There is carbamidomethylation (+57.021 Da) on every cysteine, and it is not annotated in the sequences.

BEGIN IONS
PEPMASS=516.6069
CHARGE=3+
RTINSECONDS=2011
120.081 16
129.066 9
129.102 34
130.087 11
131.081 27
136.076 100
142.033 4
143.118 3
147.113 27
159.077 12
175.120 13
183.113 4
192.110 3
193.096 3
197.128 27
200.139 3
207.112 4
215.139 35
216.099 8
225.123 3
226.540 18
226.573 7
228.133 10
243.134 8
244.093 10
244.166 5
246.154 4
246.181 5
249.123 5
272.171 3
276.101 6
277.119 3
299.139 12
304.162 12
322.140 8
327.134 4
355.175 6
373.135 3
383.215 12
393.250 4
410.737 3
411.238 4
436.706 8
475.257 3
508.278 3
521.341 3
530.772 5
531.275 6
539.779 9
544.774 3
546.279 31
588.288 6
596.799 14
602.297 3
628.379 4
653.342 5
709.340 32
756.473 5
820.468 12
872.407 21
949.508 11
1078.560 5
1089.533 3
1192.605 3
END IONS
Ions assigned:
* 120.081 = immonium F
* 129.102 = y1-H2O
* 130.087 = y1-NH3
* 147.113 = y1
* 197.128 = y3 2+
* 215.139 = a2
* 225.123 = b2-H2O
* 243.134 = b2
* 246.181 = y2
* 373.135 = internal NEE
* 393.250 = y3
* 410.737 = y7 2+
* 475.257 = y8 2+
* 521.341 = y4
* 530.772 = y9-H2O 2+
* 531.275 = y9-H2O 2+ M+1
* 539.779 = y9 2+
* 588.288 = y10-NH3 2+
* 596.799 = y10 2+
* 653.342 = y11 2+
* 820.468 = y7
* 949.508 = y8
* 1078.560 = y9
* 1192.605 = y10
Candidate peptides:
1. EIINEEGNQKFVK | 99%
Mods: none
Formula: C68H110N18O23
Calculated mass: 1546.7991 Da
Share of listed intensity explained: 37%
Bonds covered: 9 of 12
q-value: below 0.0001
Protein: Cellobiose phosphorylase (Ferpe_0439, H9UAN6)
Protein positions: 798-810
Species: Fervidobacterium pennivorans
Neutral mass: 1546.799 Da
Specificity: one end was not made by the enzyme
Order not fixed by the main ion series: E1-I2, G7-Q9

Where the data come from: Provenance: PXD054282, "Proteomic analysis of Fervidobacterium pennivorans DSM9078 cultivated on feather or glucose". The biological material was derived from Fervidobacterium pennivorans DSM 9078. Sample details: strain: DSM 9078; genome: CP003260. The enzyme used for digestion was trypsin. The instrument was Orbitrap Exploris 480.